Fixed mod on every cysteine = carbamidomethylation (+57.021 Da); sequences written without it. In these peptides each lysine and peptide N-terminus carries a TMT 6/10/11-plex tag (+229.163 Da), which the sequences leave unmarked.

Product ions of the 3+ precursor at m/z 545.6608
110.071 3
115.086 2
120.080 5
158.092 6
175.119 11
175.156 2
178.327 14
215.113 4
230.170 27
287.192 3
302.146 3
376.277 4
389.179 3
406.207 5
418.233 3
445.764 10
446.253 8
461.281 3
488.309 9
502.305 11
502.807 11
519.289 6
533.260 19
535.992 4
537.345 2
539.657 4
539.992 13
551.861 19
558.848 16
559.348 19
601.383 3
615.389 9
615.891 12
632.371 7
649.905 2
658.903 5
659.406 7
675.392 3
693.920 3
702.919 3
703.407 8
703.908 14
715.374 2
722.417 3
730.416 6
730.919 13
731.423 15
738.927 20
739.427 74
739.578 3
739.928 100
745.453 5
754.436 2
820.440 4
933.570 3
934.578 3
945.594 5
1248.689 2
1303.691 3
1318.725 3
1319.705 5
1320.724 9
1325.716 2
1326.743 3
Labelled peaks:
230.170,tag ion
551.861,y8²⁺
533.260,b3
559.348,b6²⁺ isotope
558.848,b6²⁺
539.992,parent-NH3³⁺
615.891,b7²⁺ isotope
502.807,b5²⁺ isotope
175.119,y1
502.305,b5²⁺
445.764,b4²⁺
615.389,b7²⁺
659.406,b8²⁺ isotope
632.371,y6
158.092,y1-NH3
519.289,y5
406.207,y4
658.903,b8²⁺
745.453,y7
539.657,parent-H2O³⁺
215.113,y2-NH3
722.417,b10-NH3²⁺
287.192,b1
302.146,y3-NH3
389.179,y4-NH3
418.233,b2
649.905,b8-H2O²⁺
Suggested sequence: GMDKILLSSGR
Match probability: 99%
Other possibilities: nothing close
Modified residues: only the fixed ones
Monoisotopic mass: 1633.9591 Da
Backbone bonds with an ion: 9 of 10
From protein: T-complex protein 1 subunit beta (CCT2, P78371)
Measured neutral mass: 1633.961 Da
Order not fixed by the main ion series: S9-G10

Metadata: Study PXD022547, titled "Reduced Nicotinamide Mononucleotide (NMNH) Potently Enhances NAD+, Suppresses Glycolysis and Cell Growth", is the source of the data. Sample from Homo sapiens. Experimental condition: material: cultured cells. The digesting enzyme was trypsin. Acquisition details: instrument Orbitrap Fusion Lumos, fragmentation HCD.